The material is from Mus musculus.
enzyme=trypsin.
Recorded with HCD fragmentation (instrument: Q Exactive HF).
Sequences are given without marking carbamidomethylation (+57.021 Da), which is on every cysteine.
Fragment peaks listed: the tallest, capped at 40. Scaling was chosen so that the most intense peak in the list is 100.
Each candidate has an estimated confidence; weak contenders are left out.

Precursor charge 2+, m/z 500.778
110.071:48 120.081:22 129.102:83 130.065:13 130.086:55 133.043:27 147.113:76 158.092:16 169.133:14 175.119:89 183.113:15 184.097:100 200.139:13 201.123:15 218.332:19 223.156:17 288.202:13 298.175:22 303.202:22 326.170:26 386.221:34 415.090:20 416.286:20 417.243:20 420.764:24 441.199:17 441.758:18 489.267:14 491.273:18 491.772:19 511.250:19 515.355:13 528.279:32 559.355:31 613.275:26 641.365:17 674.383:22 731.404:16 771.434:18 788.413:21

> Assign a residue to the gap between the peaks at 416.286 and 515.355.
The step is 99.069; valine (V) has residue mass 99.068 and matches it.

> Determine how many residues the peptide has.
Number of residues: 8.

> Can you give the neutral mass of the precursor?
999.541 Da [(m/z − 1.00728) × 2].

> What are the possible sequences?
CPK[Succinyl]VIGVK, probability 99%

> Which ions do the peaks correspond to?
129.102: y1-H2O | 130.086: y1-NH3 | 133.043: a1 | 147.113: y1 | 303.202: y3 | 416.286: y4 | 420.764: y7++ | 491.772: parent-H2O++ | 515.355: y5

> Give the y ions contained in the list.
y1, y3, y4, y5 and y7.

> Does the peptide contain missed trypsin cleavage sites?
There are none.

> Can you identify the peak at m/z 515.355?
That's y5 at m/z 515.355, in other words the last 5 residues (VIGVK), charge 1+.

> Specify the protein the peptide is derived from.
Aconitate hydratase, mitochondrial (Aco2, Q99KI0), residues 226 to 233.